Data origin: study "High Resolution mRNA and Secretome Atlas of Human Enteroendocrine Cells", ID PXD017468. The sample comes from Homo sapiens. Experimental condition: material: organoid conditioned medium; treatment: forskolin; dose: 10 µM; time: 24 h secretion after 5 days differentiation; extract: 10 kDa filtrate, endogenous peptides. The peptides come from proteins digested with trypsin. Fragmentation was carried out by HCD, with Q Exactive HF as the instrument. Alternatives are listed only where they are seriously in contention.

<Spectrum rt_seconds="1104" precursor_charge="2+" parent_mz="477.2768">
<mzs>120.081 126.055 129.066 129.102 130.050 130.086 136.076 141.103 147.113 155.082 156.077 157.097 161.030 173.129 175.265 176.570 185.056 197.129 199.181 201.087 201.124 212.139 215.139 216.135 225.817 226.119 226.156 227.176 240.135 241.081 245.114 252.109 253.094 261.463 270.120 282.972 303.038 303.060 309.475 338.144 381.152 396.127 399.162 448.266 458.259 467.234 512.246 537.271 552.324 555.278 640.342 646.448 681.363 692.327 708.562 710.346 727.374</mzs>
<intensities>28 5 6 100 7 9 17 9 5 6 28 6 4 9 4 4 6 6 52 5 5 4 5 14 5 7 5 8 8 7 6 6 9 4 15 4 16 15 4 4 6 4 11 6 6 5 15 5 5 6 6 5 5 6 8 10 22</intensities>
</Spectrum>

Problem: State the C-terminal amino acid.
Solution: Histidine, H.

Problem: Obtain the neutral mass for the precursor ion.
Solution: 952.539 Da, found by subtracting 1.00728 from the m/z and multiplying the difference by 2.

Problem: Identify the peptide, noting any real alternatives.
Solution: IISKIENH (99%)

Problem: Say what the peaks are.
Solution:
156.077  y(1)
199.181  a(2)
227.176  b(2)
252.109  y(2)-H2O
253.094  y(2)-NH3
270.120  y(2)
381.152  y(3)-H2O
399.162  y(3)
458.259  internal SKIE
512.246  y(4)
640.342  y(5)
710.346  y(6)-NH3
727.374  y(6)

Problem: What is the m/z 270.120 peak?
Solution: The signal at m/z 270.120 corresponds to y(2), namely the last 2 residues (NH), charge 1+.

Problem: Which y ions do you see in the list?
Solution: y1, y2, y3, y4, y5 and y6.